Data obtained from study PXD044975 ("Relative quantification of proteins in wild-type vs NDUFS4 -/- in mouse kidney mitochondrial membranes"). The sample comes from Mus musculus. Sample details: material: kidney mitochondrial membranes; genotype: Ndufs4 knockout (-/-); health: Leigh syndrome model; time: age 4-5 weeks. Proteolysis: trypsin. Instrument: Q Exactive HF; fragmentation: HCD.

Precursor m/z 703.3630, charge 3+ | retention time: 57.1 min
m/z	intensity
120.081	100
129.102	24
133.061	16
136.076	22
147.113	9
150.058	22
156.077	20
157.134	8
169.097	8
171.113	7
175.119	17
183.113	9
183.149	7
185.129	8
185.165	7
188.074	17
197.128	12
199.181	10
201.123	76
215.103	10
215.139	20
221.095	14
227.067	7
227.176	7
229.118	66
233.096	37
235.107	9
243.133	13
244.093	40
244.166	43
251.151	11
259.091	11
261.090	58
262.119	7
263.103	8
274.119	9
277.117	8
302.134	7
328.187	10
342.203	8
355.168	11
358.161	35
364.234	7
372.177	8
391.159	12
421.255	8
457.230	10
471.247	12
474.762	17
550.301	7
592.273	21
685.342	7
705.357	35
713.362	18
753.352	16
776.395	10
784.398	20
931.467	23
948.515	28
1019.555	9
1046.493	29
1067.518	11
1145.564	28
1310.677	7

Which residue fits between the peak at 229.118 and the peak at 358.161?
The interval measures 129.043 and matches glutamate (E), residue mass 129.043.

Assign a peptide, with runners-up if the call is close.
VEEIVDIGSFAPEDIHIPK - 90%

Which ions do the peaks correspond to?
120.081: imm. F, 129.102: y1-H2O+, 147.113: y1+, 201.123: a2+, 229.118: b2+, 244.166: y2+, 328.187: int(IVD), 342.203: int(EIV), 358.161: b3+, 364.234: int(IHI), 372.177: int(EEI), 457.230: int(EIVD), 471.247: b4+, 474.762: y8++, 592.273: int(PEDIH), 685.342: b6+, 705.357: int(PEDIHI), 948.515: y8+, 1019.555: y9+, 1310.677: y12+

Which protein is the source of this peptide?
Succinyl-CoA:3-ketoacid coenzyme A transferase 1, mitochondrial (Oxct1, Q9D0K2), residues 245 to 263.